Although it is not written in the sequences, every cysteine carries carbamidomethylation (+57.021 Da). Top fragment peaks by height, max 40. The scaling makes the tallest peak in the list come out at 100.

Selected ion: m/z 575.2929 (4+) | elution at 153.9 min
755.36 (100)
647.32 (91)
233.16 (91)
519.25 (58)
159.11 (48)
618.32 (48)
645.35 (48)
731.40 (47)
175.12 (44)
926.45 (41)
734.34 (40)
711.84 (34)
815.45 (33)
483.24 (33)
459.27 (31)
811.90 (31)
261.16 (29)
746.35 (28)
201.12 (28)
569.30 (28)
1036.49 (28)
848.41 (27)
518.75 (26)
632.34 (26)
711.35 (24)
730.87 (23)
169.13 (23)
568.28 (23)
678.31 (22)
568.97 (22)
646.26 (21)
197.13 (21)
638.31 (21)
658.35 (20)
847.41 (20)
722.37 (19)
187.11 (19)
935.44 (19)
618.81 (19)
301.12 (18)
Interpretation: FISVGTALSEGTVTSHLDHNGR
Chance of being right: 0.99
Modified residues: none
Explained intensity: 61%
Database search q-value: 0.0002
Order not shown by the fragments: F1-I2, S3-V4, G5-T6, L17-D18, H19-G21
Identified fragments:
- 159.11: internal SV-CO
- 175.12: y1
- 187.11: internal SV
- 201.12: internal IS
- 233.16: a2
- 261.16: b2
- 483.24: y4
- 518.75: y9 2+
- 568.28: y10 2+
- 618.81: y11 2+
- 638.31: y12-H2O 2+
- 647.32: y12 2+
- 658.35: b7-H2O
- 711.35: y6
- 711.84: y13 2+
- 746.35: y14-H2O 2+
- 755.36: y14 2+
- 811.90: y15 2+
- 847.41: y16 2+
- 848.41: y7
- 926.45: y18 2+
- 935.44: y8
- 1036.49: y9

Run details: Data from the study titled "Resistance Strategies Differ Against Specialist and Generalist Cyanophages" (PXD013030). The sample: organism: Synechococcus; treatment: uninfected. The proteins had been digested by trypsin. Fragmentation by HCD; spectra measured on Q Exactive.